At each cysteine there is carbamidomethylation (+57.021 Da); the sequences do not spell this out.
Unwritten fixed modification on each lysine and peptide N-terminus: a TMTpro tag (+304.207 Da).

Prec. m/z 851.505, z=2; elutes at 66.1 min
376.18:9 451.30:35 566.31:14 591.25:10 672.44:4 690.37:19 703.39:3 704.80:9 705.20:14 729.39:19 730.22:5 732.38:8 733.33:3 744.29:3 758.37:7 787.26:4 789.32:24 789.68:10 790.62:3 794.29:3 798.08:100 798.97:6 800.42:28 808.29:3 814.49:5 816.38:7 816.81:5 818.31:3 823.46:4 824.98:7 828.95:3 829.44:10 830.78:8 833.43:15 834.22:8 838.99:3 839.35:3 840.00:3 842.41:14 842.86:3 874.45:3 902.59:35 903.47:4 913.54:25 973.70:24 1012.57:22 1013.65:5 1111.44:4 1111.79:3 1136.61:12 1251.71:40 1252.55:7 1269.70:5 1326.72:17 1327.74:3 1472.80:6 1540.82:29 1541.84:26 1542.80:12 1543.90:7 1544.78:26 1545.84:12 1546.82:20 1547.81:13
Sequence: AGGTVVIAYDK
Confidence: near certain
Share of listed intensity explained: 48%
Backbone bonds with an ion: 9 of 10
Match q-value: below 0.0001
Source protein: Secreted subtilisin-like protease (KY5_1732, A0A291Q4P7)
Position in protein: 83-93
Protein's organism: Streptomyces formicae
Observed mass: 1700.995 Da
Residues the ladder does not order: G3-T4
Annotated peaks: {"b1": 376.18, "y1": 451.30, "y2": 566.31, "b4": 591.25, "b5-H2O": 672.44, "b5": 690.37, "y3": 729.39, "y3 iso1": 730.22, "b6": 789.32, "y4": 800.42, "parent-H2O++": 842.41, "a7": 874.45, "b7": 902.59, "b7 iso1": 903.47, "y5": 913.54, "b8": 973.70, "y6": 1012.57, "y6 iso1": 1013.65, "y7": 1111.79, "b9": 1136.61, "b10": 1251.71, "b10 iso1": 1252.55, "y9": 1269.70, "y10": 1326.72, "y10 iso1": 1327.74}

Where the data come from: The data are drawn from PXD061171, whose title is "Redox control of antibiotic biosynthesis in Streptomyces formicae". Origin (species): Streptomyces formicae. Conditions of this sample: material: whole-cell biomass; medium: SFM agar; time: 5 days growth. The digestion used trypsin. Mass spectrometer: Orbitrap Eclipse. Fragmentation method: CID. The fragment scans are low resolution (about ±0.5 m/z).